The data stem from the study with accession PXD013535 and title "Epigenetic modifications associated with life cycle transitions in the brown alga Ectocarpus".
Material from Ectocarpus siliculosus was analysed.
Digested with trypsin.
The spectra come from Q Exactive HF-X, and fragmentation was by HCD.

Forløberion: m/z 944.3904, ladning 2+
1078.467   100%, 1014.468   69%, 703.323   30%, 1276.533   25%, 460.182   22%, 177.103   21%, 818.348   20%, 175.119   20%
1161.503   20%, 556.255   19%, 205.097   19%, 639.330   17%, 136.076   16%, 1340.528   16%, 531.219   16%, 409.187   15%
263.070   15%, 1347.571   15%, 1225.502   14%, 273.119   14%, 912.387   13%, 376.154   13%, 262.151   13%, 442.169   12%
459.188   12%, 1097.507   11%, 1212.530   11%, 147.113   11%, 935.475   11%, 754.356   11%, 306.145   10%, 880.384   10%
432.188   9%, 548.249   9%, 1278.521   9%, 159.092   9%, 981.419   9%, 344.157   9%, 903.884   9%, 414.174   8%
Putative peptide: GFTGNADM(ox)PYDFFM(ox)SR
Confidence: 0.99
Other possibilities: none in contention
Formula: C83H114N20O27S2
Monoisotopic mass: 1886.7604 Da
Precursor mass error: +3.1 ppm
Share of listed intensity explained: 83%
Bond coverage: 12 of 15
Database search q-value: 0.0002
Protein: Myo-inositol dehydrogenase myo-inositol dehydrogenase (Esi_0297_0006, D7FVN4)
Residues: 351-366
Organism: Ectocarpus siliculosus
Observed mass: 1886.766 Da
Explained peaks: 136.076 Imm-Y; 175.119 y1; 177.103 a2; 205.097 b2; 262.151 y2; 263.070 internal-DM(ox); 273.119 internal-TGN; 306.145 b3; 344.157 internal-TGNA; 376.154 internal-PYD; 409.187 y3; 460.182 b5-17; 531.219 b6-17; 548.249 b6; 556.255 y4; 639.330 y5-64; 703.323 y5; 754.356 y6-64; 818.348 y6; 912.387 parent-64^2; 981.419 y7; 1014.468 y8-64; 1078.467 y8; 1161.503 y9-64; 1225.502 y9; 1276.533 y10-64; 1340.528 y10; 1347.571 y11-64